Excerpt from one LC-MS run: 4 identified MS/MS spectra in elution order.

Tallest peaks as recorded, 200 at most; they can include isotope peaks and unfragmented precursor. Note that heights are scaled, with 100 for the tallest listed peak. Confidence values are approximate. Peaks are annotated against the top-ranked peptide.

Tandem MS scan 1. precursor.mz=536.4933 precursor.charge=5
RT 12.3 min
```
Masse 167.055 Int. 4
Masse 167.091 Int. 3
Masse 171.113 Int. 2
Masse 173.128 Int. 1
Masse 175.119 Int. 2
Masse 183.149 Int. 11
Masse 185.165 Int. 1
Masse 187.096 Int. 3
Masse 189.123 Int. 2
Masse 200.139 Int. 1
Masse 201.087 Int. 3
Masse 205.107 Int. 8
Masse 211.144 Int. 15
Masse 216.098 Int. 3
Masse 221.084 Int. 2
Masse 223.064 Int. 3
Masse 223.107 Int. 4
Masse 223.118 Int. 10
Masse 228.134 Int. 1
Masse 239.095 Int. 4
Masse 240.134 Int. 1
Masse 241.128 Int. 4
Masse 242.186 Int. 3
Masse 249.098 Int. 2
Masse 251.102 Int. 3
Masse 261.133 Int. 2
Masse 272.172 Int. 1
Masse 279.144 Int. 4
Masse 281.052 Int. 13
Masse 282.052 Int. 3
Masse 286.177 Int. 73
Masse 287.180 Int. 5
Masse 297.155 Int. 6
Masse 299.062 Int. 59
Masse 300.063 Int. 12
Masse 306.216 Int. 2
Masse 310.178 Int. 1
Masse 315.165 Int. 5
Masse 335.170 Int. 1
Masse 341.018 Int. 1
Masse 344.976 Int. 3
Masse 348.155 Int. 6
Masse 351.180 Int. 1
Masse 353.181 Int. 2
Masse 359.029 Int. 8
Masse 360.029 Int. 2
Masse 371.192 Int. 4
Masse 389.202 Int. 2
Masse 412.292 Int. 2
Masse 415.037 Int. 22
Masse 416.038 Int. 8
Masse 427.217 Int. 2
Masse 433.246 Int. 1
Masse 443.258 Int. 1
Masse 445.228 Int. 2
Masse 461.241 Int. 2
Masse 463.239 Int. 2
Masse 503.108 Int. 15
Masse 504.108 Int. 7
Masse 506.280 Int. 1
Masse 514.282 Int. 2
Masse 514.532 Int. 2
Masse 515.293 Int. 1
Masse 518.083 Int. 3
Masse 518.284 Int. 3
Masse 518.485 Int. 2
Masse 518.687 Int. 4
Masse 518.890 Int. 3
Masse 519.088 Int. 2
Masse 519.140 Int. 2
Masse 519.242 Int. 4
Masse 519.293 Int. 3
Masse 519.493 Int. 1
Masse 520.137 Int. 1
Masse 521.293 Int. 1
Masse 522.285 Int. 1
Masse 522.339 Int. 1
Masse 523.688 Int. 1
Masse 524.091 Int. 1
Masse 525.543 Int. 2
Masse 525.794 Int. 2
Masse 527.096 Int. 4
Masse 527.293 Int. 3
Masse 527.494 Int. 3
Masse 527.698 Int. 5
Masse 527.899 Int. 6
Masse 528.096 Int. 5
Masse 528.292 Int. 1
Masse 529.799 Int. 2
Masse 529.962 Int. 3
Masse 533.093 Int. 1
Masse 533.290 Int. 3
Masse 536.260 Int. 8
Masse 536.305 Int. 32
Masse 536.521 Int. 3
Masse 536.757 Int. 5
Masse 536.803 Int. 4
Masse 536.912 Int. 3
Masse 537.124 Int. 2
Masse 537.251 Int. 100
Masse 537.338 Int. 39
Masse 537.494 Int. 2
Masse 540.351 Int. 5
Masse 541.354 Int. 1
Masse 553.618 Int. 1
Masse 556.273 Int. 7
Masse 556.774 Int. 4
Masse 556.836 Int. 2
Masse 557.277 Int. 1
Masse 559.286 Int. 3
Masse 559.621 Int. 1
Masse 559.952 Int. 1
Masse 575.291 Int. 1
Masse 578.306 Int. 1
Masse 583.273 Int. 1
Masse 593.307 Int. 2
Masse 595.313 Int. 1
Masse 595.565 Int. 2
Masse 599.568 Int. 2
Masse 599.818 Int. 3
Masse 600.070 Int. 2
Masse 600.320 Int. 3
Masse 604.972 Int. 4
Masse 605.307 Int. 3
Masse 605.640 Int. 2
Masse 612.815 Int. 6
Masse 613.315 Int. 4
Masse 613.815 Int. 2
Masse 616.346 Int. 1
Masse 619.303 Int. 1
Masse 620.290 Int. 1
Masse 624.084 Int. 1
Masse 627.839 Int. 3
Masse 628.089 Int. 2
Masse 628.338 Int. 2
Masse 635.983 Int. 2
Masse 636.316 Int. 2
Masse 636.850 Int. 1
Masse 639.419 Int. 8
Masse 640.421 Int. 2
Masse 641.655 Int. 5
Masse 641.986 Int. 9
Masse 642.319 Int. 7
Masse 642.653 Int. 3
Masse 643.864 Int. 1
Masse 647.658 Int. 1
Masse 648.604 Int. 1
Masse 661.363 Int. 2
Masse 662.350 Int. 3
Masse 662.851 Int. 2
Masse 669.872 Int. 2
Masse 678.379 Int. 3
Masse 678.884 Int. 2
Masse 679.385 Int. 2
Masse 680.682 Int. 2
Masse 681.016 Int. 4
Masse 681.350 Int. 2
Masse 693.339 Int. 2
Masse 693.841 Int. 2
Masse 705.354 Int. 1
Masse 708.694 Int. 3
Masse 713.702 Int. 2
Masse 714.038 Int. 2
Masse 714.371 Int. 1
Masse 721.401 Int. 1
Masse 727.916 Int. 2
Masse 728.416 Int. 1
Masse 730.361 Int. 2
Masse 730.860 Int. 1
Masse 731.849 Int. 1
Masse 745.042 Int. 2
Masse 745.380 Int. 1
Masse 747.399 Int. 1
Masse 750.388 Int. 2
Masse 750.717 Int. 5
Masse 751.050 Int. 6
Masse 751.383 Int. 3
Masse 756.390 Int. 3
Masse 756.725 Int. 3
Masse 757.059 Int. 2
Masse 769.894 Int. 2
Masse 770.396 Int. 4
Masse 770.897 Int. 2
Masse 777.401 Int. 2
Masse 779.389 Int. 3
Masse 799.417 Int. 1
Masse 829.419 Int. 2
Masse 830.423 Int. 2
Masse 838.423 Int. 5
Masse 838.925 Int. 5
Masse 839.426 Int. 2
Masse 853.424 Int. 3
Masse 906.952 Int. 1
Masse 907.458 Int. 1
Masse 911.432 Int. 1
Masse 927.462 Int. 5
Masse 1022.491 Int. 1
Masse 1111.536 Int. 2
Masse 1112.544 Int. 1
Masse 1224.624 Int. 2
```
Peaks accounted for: y5+ at 519.242, y6+ +T at 620.290, y10+ at 1111.536, y10++ at 556.273, y11+ +I at 1224.624, y11++ at 612.815, y12++ +V at 662.350, y14++ +SQ at 769.894, y15++ +H at 838.423, y15+++ at 559.286, y16++ +H at 906.952, y16+++ at 604.972, y17+++ +Q at 647.658, y18+++ +V at 680.682, y19+++ +V at 713.702, y20+++ +Q at 756.390, b2+ +GL at 171.113, b4+ +IK at 412.292, b5+ +Q at 540.351, b6+ +V at 639.419, b12++ at 678.379, b13++ +V at 727.916, y2-H2O+ at 201.087, y8-H2O+ at 829.419, b5-H2O+ at 522.339, b12-NH3++ at 669.872, precursor-NH3^5 at 533.093, precursor-NH3^5 isotope at 533.290, b5+ isotope at 541.354, y10++ isotope at 556.774, y10++ 2nd isotope at 557.277, y15+++ isotope at 559.621, y15+++ 2nd isotope at 559.952, y16+++ isotope at 605.307, y16+++ 2nd isotope at 605.640, y11++ isotope at 613.315, y11++ 2nd isotope at 613.815, b6+ isotope at 640.421, y12++ isotope at 662.851, b12++ isotope at 678.884, b12++ 2nd isotope at 679.385, y19+++ isotope at 714.038, y19+++ 2nd isotope at 714.371, b13++ isotope at 728.416, y20+++ isotope at 756.725, y20+++ 2nd isotope at 757.059, y14++ isotope at 770.396, y14++ 2nd isotope at 770.897, y8-H2O+ isotope at 830.423, y15++ isotope at 838.925, y15++ 2nd isotope at 839.426, y16++ isotope at 907.458, y10+ isotope at 1112.544
Sequence: GLIKQVVQHHSQVIYTRATKGDEA
Confidence: 90%
Alternative assignments: none found
PTMs: none
Precursor error: +0.0 ppm
Residues whose order the peaks leave open: G1-L2, I3-K4, S11-Q12, Y15-A18, K20-A24

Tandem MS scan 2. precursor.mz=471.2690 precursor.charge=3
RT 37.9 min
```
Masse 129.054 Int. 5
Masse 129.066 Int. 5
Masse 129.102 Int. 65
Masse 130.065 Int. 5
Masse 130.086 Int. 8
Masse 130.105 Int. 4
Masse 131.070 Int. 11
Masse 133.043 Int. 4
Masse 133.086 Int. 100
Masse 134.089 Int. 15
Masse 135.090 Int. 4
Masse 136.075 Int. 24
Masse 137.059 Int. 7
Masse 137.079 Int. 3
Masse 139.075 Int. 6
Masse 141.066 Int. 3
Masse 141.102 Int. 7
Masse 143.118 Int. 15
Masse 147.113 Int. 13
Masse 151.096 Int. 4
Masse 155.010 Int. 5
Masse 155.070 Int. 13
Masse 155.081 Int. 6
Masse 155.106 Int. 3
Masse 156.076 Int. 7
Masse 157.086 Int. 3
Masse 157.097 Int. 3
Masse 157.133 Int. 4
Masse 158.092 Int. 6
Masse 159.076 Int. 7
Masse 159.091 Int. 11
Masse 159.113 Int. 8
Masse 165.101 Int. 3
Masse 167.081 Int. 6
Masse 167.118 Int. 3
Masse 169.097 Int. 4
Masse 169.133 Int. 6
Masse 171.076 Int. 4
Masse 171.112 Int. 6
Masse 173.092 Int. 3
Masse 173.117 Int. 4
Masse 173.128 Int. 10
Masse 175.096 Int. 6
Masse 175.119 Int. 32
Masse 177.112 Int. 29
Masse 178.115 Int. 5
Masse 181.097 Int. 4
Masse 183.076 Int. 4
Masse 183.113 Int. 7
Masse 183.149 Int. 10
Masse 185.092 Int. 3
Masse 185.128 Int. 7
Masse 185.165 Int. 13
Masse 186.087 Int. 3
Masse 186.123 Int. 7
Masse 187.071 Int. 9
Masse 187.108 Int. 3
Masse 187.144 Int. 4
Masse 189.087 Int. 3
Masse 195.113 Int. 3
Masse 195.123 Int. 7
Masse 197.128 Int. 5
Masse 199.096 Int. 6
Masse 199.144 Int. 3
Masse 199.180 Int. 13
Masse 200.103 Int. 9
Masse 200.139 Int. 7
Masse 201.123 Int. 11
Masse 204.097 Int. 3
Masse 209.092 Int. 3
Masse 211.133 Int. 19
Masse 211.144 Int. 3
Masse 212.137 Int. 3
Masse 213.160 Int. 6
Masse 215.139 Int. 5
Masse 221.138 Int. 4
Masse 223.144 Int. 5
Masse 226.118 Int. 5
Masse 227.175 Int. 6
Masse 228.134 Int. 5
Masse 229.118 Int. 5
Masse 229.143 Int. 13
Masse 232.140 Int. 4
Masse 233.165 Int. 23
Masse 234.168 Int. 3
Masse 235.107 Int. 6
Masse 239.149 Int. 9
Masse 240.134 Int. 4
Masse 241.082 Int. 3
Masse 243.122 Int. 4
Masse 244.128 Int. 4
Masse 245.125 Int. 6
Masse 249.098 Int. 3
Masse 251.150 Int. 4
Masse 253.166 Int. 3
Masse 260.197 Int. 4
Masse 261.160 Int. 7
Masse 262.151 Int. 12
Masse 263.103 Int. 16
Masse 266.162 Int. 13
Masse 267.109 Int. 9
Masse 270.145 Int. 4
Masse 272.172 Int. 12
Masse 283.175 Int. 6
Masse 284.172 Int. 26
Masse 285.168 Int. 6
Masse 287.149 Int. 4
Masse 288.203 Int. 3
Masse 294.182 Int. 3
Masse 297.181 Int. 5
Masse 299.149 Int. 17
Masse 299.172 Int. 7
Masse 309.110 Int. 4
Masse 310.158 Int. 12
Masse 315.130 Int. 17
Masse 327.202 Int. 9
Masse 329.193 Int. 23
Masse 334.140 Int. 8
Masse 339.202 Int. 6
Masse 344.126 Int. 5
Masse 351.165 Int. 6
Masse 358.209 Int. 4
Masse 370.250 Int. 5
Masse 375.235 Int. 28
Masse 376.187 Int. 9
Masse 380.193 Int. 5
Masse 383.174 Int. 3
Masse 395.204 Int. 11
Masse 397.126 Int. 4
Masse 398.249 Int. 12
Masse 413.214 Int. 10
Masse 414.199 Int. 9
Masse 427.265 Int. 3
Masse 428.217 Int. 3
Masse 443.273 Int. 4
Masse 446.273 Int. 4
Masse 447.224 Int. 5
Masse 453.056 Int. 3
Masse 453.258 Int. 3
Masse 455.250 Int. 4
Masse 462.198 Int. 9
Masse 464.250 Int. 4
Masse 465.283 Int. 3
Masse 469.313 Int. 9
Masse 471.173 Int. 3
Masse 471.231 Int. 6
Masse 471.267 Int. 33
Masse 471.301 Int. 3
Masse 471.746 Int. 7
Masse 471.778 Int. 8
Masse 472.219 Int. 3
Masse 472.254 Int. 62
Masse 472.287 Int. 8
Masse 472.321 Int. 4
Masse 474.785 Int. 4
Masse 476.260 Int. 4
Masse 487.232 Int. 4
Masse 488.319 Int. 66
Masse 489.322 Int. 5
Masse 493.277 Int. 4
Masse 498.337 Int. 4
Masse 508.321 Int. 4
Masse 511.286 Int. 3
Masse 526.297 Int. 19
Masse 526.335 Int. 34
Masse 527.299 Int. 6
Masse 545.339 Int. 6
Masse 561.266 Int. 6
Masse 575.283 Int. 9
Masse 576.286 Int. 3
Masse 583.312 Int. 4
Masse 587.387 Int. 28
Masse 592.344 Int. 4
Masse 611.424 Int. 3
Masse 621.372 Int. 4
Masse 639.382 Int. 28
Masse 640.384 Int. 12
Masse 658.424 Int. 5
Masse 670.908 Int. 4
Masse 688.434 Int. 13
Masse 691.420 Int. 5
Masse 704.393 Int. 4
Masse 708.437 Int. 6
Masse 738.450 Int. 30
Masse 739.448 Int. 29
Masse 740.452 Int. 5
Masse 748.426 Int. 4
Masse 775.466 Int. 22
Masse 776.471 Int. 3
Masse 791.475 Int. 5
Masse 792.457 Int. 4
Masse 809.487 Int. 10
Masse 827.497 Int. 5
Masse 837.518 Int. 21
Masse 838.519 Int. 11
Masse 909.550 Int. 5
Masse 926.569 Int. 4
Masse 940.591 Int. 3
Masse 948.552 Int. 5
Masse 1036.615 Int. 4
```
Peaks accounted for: y1+ +K at 147.113, y2+ +H at 284.172, y3+ +E at 413.214, y4+ +L at 526.297, y5+ +I at 639.382, y6+ +V at 738.450, y7+ +V at 837.518, y9+ +AQ at 1036.615, b2+ +IF at 261.160, b3+ +D at 376.187, b4+ +A at 447.224, b5+ +Q at 575.283, y1-H2O+ at 129.102, y1-NH3+ at 130.086, y2-H2O+ at 266.162, y3-H2O+ at 395.204, y5-H2O+ at 621.372, y8-NH3+ at 948.552, a2+ at 233.165, precursor+++ at 471.267, y1-H2O+ isotope at 130.105, a2+ isotope at 234.168, y4+ isotope at 527.299, b5+ isotope at 576.286, y5+ isotope at 640.384, y7+ isotope at 838.519
Sequence: IFDAQVVILEHK
Confidence: 99%
Alternative assignments: none found
PTMs: none
Precursor error: -1.4 ppm
Residues whose order the peaks leave open: I1-F2
Another precursor seems to contribute: KAAVVGISTVILSR [z=3] - y1+ at 175.119, b2+ at 200.139, y2+ at 262.151, y3+ at 375.235, b5+ at 469.313, y4+ at 488.319, b6+ at 526.335, y5+ at 587.387, y6+ at 688.434, y7+ at 775.466, b9+ at 827.497, b10+ at 926.569

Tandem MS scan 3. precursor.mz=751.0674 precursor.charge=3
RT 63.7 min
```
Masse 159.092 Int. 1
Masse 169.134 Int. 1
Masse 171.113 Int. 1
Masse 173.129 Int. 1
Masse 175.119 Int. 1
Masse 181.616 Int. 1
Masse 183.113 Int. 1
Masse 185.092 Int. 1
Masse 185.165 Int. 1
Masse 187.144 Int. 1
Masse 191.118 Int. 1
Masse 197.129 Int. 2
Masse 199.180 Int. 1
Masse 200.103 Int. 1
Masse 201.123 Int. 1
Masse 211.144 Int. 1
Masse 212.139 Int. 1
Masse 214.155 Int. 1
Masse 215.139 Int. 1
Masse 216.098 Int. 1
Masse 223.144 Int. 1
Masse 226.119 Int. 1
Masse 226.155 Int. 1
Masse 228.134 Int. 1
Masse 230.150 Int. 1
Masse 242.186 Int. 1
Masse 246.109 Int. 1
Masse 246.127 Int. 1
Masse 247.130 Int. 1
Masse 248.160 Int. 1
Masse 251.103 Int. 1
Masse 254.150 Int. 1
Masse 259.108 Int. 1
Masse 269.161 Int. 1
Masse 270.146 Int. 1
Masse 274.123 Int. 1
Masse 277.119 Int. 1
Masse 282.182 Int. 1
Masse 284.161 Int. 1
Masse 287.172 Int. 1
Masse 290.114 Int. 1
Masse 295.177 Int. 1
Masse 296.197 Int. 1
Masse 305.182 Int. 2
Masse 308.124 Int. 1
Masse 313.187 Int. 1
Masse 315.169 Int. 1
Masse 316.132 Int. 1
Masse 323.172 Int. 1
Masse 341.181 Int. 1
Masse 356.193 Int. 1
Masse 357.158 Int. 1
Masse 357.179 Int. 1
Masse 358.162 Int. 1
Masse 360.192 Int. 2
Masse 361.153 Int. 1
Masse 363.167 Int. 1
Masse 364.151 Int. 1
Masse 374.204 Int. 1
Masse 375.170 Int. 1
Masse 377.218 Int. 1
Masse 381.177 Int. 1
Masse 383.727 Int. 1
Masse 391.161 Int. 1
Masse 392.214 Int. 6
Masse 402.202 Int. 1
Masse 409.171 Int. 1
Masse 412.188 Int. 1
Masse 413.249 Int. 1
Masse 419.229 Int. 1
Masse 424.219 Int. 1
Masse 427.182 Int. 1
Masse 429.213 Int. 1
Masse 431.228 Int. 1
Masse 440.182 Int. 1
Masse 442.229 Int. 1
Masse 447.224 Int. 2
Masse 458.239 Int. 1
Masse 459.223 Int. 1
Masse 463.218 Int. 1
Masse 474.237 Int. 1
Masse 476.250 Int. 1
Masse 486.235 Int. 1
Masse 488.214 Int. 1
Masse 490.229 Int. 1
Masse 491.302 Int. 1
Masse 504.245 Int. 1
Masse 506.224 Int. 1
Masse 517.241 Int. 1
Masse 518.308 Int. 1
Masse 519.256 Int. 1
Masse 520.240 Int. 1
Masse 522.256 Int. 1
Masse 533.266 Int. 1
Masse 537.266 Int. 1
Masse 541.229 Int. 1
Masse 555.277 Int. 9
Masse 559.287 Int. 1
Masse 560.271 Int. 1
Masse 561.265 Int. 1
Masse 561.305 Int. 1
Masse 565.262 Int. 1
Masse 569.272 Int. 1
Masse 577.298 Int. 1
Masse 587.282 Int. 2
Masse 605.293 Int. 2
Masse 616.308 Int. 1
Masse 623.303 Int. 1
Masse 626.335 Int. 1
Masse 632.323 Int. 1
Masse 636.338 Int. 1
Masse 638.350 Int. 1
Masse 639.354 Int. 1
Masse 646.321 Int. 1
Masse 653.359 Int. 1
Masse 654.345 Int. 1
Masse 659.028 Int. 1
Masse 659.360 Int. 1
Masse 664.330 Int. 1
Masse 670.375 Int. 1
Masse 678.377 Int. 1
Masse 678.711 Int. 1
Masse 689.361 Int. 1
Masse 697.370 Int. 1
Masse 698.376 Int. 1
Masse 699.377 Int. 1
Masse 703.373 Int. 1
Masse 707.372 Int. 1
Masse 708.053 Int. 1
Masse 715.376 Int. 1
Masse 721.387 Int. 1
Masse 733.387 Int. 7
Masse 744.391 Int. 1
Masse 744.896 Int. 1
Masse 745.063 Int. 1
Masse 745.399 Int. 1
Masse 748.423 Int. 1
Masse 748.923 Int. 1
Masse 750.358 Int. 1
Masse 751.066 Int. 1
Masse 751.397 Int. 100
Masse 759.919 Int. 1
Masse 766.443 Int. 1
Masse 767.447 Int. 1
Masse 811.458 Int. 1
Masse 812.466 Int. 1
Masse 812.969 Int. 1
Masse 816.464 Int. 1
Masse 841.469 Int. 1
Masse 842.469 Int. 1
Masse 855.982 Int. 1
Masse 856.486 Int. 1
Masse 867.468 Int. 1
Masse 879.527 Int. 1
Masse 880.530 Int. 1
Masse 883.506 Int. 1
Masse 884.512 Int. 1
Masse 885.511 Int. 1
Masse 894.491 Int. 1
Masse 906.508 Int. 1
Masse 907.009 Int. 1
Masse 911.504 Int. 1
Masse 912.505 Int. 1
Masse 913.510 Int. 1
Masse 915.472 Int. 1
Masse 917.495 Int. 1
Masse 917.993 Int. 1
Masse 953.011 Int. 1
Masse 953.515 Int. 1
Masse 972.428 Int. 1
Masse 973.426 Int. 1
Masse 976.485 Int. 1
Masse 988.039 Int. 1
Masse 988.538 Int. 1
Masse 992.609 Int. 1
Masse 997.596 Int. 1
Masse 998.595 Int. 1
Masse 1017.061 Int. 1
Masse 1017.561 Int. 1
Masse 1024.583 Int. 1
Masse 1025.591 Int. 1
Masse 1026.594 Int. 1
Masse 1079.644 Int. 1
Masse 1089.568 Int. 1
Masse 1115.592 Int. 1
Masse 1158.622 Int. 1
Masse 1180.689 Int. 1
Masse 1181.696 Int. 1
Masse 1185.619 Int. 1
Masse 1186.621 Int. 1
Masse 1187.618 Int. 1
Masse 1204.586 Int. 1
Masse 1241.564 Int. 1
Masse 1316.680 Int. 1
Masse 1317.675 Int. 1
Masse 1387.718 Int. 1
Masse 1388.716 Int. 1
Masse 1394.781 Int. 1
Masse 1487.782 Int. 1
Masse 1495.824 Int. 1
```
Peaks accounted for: y6+ at 638.350, y7+ +K at 766.443, y7++ at 383.727, y8+ +L at 879.527, y9+ +I at 992.609, y10+ +S at 1079.644, y11+ +T at 1180.689, y13+ +DV at 1394.781, y14+ +T at 1495.824, y14++ at 748.423, y15++ +K at 812.466, y16++ +S at 855.982, y17++ +T at 906.508, y18++ +Y at 988.039, y18+++ at 659.028, y19+++ +F at 708.053, b2+ +(+42.01)-SF at 277.119, b3+ +Y at 440.182, b4+ +T at 541.229, b8+ at 972.428, b2-H2O+ at 259.108, b11-H2O+ at 1241.564, a3+ at 412.188, precursor-H2O+++ at 745.063, precursor+++ at 751.066, y6+ isotope at 639.354, y18+++ isotope at 659.360, precursor-H2O+++ isotope at 745.399, y14++ isotope at 748.923, y7+ isotope at 767.447, y15++ isotope at 812.969, y16++ isotope at 856.486, y8+ isotope at 880.530, y17++ isotope at 907.009, b8+ isotope at 973.426, y18++ isotope at 988.538, y11+ isotope at 1181.696
Sequence: (+42.01)-SFYTSKTDVTSILKTFSGVK
Confidence: 90%
Alternative assignments: none found
PTMs: acetylation on the N-terminus
Precursor error: +0.9 ppm
Residues whose order the peaks leave open: T15-K20

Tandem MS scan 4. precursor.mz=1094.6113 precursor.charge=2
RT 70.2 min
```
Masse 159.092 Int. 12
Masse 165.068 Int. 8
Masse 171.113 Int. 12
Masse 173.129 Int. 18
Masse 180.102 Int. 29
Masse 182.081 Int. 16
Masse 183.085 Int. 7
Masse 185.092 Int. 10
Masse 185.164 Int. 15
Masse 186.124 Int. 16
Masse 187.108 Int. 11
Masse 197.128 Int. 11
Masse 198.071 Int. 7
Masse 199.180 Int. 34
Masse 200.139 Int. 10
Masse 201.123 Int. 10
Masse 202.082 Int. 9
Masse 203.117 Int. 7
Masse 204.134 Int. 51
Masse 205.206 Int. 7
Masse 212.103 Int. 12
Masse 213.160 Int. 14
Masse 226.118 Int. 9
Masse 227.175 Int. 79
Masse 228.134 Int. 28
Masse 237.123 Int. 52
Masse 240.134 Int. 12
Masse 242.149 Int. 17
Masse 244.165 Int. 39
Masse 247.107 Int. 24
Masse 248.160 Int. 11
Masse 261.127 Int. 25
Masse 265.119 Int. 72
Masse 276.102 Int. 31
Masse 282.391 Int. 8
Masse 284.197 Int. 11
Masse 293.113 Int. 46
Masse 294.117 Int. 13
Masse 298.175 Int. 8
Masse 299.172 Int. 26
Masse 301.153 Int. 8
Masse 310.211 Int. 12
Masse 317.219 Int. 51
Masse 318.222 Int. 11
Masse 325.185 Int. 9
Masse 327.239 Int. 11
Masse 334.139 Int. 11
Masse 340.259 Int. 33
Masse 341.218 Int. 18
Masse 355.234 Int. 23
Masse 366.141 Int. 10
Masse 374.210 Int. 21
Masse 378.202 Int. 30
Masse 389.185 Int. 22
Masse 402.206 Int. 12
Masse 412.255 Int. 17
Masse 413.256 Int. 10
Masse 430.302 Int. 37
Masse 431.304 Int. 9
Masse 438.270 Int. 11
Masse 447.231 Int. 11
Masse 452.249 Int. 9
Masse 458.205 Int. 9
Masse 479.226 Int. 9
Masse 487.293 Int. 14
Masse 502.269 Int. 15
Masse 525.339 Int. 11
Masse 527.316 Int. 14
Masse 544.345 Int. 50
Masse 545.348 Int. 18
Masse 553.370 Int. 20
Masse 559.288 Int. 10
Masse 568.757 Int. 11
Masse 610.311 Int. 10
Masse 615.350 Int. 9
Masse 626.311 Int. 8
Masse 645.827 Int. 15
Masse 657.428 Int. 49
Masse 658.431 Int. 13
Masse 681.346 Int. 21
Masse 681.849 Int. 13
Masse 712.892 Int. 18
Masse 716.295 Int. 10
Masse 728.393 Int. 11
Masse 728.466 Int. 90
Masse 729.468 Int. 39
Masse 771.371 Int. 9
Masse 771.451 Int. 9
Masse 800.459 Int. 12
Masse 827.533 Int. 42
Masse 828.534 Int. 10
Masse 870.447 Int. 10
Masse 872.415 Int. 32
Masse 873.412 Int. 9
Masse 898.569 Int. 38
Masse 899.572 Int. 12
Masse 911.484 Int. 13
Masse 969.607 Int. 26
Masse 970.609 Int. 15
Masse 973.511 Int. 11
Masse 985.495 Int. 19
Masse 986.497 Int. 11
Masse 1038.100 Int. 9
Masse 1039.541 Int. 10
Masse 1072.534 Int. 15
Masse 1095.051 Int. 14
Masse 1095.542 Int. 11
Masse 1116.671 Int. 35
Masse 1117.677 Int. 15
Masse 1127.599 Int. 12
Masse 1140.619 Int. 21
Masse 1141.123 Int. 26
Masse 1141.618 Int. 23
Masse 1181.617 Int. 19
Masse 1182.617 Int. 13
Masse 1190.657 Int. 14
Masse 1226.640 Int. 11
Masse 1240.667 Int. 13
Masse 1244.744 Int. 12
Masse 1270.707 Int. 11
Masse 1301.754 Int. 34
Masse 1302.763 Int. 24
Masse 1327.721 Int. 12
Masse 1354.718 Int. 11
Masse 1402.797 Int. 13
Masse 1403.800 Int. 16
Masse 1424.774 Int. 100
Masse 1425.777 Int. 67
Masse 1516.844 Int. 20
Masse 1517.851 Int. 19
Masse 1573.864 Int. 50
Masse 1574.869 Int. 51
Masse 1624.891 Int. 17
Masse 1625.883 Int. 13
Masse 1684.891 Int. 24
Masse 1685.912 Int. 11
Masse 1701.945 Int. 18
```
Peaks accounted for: y2+ +GK at 204.134, y3+ +I at 317.219, y4+ +L at 430.302, y5+ +N at 544.345, y6+ +L at 657.428, y7+ +A at 728.466, y8+ +V at 827.533, y9+ +A at 898.569, y10+ +A at 969.607, y11+ +F at 1116.671, y12+ +Q at 1244.744, y13+ +G at 1301.754, y14+ +T at 1402.797, y16+ +GG at 1516.844, y17+ +G at 1573.864, b2+ +IL at 227.175, b3+ +L at 340.259, b4+ +M(+15.99) at 487.293, b5+ +Q at 615.350, b11+ at 1072.534, y2-H2O+ at 186.124, y2-NH3+ at 187.108, y5-NH3+ at 527.316, y18-NH3+ at 1684.891, a2+ at 199.180, int(AAV) at 242.149, int(VAL) at 284.197, int(ALN) at 299.172, int(LNL) at 341.218, int(AVAL) at 355.234, int(LLM(+15.99)) at 374.210, int(LM(+15.99)Q) at 389.185, int(ALNL) at 412.255, int(LLM(+15.99)Q) at 502.269, y3+ isotope at 318.222, int(ALNL) isotope at 413.256, y4+ isotope at 431.304, y5+ isotope at 545.348, y6+ isotope at 658.431, y7+ isotope at 729.468, y8+ isotope at 828.534, y9+ isotope at 899.572, y10+ isotope at 970.609, y11+ isotope at 1117.677, y13+ isotope at 1302.763, y14+ isotope at 1403.800, y16+ isotope at 1517.851, y17+ isotope at 1574.869
Sequence: ILLM(+15.99)QGGGTGQFAAVALNLIGK
Confidence: 99%
Alternative assignments: none found
PTMs: oxidation on M4
Precursor error: -0.2 ppm
Residues whose order the peaks leave open: G21-K22

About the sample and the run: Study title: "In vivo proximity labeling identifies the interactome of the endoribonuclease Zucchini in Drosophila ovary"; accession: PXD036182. The sample is from Drosophila melanogaster. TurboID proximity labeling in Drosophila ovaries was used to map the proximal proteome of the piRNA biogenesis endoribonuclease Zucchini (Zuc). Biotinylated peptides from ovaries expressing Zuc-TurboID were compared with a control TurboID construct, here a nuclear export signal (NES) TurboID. The sample: material: ovary; genotype: transgenic Zucchini-TurboID; treatment: bait: Zucchini-TurboID; extract: streptavidin-enriched biotinylated peptides. Proteolysis was carried out with trypsin. Instrument: Orbitrap Eclipse, HCD.